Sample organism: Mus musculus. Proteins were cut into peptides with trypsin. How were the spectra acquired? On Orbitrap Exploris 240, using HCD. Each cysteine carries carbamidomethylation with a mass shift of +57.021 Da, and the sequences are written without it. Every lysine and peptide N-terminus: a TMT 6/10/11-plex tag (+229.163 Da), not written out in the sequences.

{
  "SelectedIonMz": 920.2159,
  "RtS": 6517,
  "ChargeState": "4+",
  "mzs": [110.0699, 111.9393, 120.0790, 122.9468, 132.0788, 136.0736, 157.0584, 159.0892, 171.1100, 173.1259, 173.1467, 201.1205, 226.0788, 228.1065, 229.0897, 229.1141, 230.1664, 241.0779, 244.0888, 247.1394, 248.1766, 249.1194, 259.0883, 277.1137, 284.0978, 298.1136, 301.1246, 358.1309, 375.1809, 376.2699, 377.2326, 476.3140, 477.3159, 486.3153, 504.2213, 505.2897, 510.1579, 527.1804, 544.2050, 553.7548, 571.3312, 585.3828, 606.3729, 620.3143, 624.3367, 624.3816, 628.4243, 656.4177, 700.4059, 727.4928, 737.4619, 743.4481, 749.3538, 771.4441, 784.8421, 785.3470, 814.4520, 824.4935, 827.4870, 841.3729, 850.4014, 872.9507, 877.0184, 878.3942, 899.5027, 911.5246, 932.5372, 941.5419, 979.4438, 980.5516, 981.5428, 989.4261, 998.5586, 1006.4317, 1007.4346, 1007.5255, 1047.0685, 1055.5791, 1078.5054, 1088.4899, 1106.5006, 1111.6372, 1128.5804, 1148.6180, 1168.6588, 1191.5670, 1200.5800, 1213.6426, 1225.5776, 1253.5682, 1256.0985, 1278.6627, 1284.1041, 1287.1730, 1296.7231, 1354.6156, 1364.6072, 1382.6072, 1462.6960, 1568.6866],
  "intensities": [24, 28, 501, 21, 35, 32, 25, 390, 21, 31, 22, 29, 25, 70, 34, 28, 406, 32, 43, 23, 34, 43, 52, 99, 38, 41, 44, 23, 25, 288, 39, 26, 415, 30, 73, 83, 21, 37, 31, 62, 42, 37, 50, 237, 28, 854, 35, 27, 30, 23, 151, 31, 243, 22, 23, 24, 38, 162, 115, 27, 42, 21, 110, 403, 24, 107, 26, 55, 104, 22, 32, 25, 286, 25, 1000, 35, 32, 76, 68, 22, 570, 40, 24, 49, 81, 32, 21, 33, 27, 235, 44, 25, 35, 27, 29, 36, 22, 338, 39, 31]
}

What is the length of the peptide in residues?
25 residues.

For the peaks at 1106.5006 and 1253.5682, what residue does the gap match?
The step is 147.0676; phenylalanine (F) has residue mass 147.0684 and matches it.

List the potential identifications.
FQDEEEVFEWNNEVKQGLSSSIFTK
Chance of being right: 0.99
Alternative assignments: none

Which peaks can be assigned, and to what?
1007.4346 (b6); 624.3816 (y3); 1106.5006 (b7); 120.0790 (imm(F)); 477.3159 (y2); 230.1664 (cleaved tag); 878.3942 (b5); 159.0892 (imm(W)); 1382.6072 (b9); 376.2699 (y1); 998.5586 (y7); 749.3538 (b4); 620.3143 (b3); 1253.5682 (b8); 824.4935 (y5); 737.4619 (y4); 827.4870 (y11²⁺); 877.0184 (y12²⁺); 911.5246 (y6); 979.4438 (a6); 277.1137 (int FE); 505.2897 (b2); 1168.6588 (y9); 1055.5791 (y15²⁺); 1078.5054 (a7); 941.5419 (y13²⁺); 259.0883 (int EE); 606.3729 (y3-H2O); 1148.6180 (y16²⁺); 301.1246 (int WN); 244.0888 (int QD); 249.1194 (int FT); 850.4014 (a5); 1111.6372 (y8); 377.2326 (b1); 585.3828 (int VKQ); 1354.6156 (a9); 1284.1041 (b17²⁺); 229.0897 (int NN); 241.0779 (int EE-H2O); 1191.5670 (b15²⁺); 1047.0685 (y15-NH3²⁺); 1568.6866 (b10); 544.2050 (int EWNN); 173.1259 (int LS-CO); 700.4059 (int NEVK); 486.3153 (int KQ); 1296.7231 (y10); 201.1205 (int LS); 229.1141 (int EV); 656.4177 (int KQGL); 1225.5776 (a8); 932.5372 (y13-H2O²⁺); 989.4261 (b6-H2O); 375.1809 (int LSSS); 247.1394 (int VF); 358.1309 (int NNE); 980.5516 (y7-H2O); 1364.6072 (b9-H2O); 1088.4899 (b7-H2O); 171.1100 (int GL)

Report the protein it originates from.
Alpha-aminoadipic semialdehyde dehydrogenase (Aldh7a1, Q9DBF1), residues 438 to 462.

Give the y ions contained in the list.
y1, y2, y3, y4, y5, y6, y7, y8, y9, y10, y11, y12, y13, y15 and y16.